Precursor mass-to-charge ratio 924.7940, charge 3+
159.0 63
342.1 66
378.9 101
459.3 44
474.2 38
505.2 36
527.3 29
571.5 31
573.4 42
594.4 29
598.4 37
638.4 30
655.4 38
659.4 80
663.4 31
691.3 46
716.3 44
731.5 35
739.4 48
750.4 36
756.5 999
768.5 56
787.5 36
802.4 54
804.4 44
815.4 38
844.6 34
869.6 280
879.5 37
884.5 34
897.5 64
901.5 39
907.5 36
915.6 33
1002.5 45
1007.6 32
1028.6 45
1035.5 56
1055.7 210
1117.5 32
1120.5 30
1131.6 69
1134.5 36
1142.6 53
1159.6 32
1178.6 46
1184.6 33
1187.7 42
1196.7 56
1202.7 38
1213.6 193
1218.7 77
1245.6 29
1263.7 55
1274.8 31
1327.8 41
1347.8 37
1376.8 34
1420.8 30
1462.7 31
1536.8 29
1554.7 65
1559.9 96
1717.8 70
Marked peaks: 459.3 is y(4), 659.4 is y(6) +SL, 756.5 is y(7) +P, 378.9 is y(7)++, 869.6 is y(8) +L, 1055.7 is y(9) +W, 1218.7 is y(10) +Y, 1347.8 is y(11) +E, 1462.7 is y(12) +D, 1559.9 is y(13) +P, 598.4 is b(6), 655.4 is b(7) +G, 768.5 is b(8) +L, 897.5 is b(9) +E, 1028.6 is b(10) +M, 1142.6 is b(11) +N, 1213.6 is b(12) +A, 1554.7 is b(15) +PDE, 1717.8 is b(16) +Y, 638.4 is b(7)-NH3, 750.4 is b(8)-H2O, 879.5 is b(9)-H2O, 1536.8 is b(15)-H2O, 159.0 is immonium W
Top candidate: AGLQDLGLEMNAPDEYWLPSLNAVR
Posterior probability: 0.99
Modified residues: none; Elemental formula: C123H190N32O39S; Bonds covered: 15 of 24; Residues whose order the peaks leave open: A1-L6, S20-L21, N22-R25

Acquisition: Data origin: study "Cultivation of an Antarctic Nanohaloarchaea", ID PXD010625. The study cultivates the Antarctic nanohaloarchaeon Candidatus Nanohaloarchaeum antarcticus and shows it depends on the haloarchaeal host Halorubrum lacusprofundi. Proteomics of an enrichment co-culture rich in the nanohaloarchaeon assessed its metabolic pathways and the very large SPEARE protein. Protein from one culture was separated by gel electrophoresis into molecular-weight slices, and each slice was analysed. The sample: run type: fraction series; organism: Candidatus Nanohaloarchaeum antarcticus with Halorubrum lacusprofundi (enrichment co-culture); material: cells (whole cell protein extract); extract: SDS-PAGE gel slice, in-gel trypsin digest; fraction: gel slice 52-95 kDa. Proteolytic enzyme: trypsin. The peptides were measured on Orbitrap Fusion Lumos. The fragment scans are low resolution (about ±0.5 m/z).